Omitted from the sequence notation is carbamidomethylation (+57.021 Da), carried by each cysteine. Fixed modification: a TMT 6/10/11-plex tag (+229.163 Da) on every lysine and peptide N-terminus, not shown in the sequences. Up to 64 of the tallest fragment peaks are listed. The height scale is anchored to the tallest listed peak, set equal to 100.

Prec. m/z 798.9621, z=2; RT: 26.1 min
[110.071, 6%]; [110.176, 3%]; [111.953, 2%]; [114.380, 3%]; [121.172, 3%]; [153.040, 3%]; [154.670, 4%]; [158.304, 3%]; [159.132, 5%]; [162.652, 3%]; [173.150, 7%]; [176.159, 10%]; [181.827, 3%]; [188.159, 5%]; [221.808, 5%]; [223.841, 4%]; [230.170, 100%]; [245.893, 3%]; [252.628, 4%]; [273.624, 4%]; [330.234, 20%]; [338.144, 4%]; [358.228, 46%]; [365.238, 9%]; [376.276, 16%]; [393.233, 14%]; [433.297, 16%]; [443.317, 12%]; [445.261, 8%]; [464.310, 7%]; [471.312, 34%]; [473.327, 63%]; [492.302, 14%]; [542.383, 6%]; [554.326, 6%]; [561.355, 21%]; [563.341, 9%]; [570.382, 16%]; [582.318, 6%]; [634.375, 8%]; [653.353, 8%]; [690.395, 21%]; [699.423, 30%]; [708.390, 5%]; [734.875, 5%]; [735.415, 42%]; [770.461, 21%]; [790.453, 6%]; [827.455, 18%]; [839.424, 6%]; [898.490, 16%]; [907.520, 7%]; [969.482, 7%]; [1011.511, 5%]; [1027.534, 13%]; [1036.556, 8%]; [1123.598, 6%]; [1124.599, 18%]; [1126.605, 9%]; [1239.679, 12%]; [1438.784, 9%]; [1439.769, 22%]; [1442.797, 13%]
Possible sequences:
* QLVEAHEQGK, 99%
Elemental formula: C64[13C]8H119N17[15N]2O21
Monoisotopic mass: 1595.9037 Da
Bond coverage: 9 of 9
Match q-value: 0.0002
Protein match: Elongator complex protein 3 (Elp3, Q9CZX0)
Protein's organism: Mus musculus
Neutral mass: 1595.910 Da
Peak labels: {"Imm-H": 110.071, "cleaved tag": 230.170, "a1": 330.234, "EAH internal": 338.144, "b1": 358.228, "y1": 376.276, "y2": 433.297, "a2": 443.317, "b6-H2O²⁺": 445.261, "b2": 471.312, "a3": 542.383, "y3": 561.355, "b3": 570.382, "y4": 690.395, "b4": 699.423, "b5": 770.461, "precursor-NH3²⁺": 790.453, "y5": 827.455, "y6": 898.490, "b6": 907.520, "y7": 1027.534, "b7": 1036.556, "y8": 1126.605, "y9": 1239.679}

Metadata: Species listed for the study: Homo sapiens and Mus musculus. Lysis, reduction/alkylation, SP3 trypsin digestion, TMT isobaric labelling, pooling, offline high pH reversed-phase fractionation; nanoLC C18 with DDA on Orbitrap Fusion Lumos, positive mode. Experimental condition: method: TMT isobaric labelling, high pH reversed-phase fractionation, nanoLC-MS/MS DDA; fraction: fraction 10. Digest: trypsin. Precursor fragmentation: HCD.